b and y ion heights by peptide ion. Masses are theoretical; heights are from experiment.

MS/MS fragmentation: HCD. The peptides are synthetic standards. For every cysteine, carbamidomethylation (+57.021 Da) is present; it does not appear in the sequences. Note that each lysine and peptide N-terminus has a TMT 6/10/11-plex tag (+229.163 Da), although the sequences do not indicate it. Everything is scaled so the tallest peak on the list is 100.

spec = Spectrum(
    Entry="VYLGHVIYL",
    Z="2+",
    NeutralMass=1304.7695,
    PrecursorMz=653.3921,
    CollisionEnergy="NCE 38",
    mz=[400.2368,662.4075,449.7710,799.4664,295.1652,492.3019,605.3860,329.2386,506.3131,898.5348],
    h=[100,44,19,10,5,4,4,3,2,2],
    ann=["b5++","b4+","b6++","b5+","y2+","b2+","b3+","b1+","b7++","b6+"]
)

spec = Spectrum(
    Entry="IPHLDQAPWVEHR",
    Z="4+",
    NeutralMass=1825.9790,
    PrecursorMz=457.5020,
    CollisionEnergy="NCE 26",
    mz=[502.7899,441.2205,467.2714,540.2889,312.1779,551.3163,644.3560,726.3682,289.1866,412.2141,823.4210,403.2421,175.1190,270.6481,343.2543,577.3660,1004.5726,440.3070,625.8174,156.5926,345.7286,569.2755,221.1139,447.7327,693.8902,805.4769,690.4500,758.4115,894.4581,933.5355],
    h=[100,45,42,37,22,19,18,13,11,11,10,9,7,7,6,6,5,4,4,3,3,3,2,2,2,2,1,1,1,1],
    ann=["b7++","y3+","b6++","y4+","y2+","b8++","b9++","y5+","b3++","y6++","y6+","b5++","y1+","y4++","b1+","b3+","b7+","b2+","y10++","y2++","b4++","y9++","y3++","y7++","b10++","b5+","b4+","b11++","y7+","b6+"]
)

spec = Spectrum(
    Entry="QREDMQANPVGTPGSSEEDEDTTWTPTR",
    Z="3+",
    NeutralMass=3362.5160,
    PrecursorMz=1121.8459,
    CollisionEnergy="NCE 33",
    mz=[601.7929,699.8535,778.8881,650.3193,728.3643,904.3845,1202.5785,379.7034,862.4418,373.2194,474.2671,1106.5112,1807.7617,544.7714,758.3994,509.2529,1088.5356,1081.4796,1221.5382,1556.7688,660.3464,761.3940,954.9083,977.4687,1251.5481,1398.6997,175.1190,855.9252,899.4412,1017.4985,1071.9998,1129.5133,1350.5808,1455.7212,1007.4785,1479.6234,1566.6554,1653.6875,322.1899,358.2288,445.2236,889.4399,1965.8308],
    h=[100,61,61,54,51,49,36,23,23,21,16,13,13,11,11,10,10,8,8,8,7,7,7,7,7,7,5,5,5,5,5,5,5,5,3,3,3,3,2,2,2,2,2],
    ann=["b8++","b10++","b12++","b9++","b11++","y16++","b8+","b4++","y7+","y3+","y4+","y9+","y16+","b7++","b4+","b6++","b7+","y20++","y10+","b12+","y5+","y6+","y17++","y8+","b21++","b10+","y1+","b14++","b15++","b6+","b18++","b19++","y11+","b11+","b17++","y12+","y13+","y14+","b3++","b1+","b5++","b5+","y18+"]
)

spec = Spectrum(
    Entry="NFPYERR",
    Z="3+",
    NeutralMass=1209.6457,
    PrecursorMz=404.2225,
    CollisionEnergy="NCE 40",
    mz=[344.2131,175.1190,491.2816,166.1137,360.6930,720.3787,331.2201,434.2272,460.2627,623.3260,230.6350,312.1666,751.3976,588.3343],
    h=[100,59,46,16,13,5,4,4,3,3,2,2,2,1],
    ann=["b1+","y1+","b2+","y2++","y5++","y5+","y2+","y6++","y3+","y4+","y3++","y4++","b4+","b3+"]
)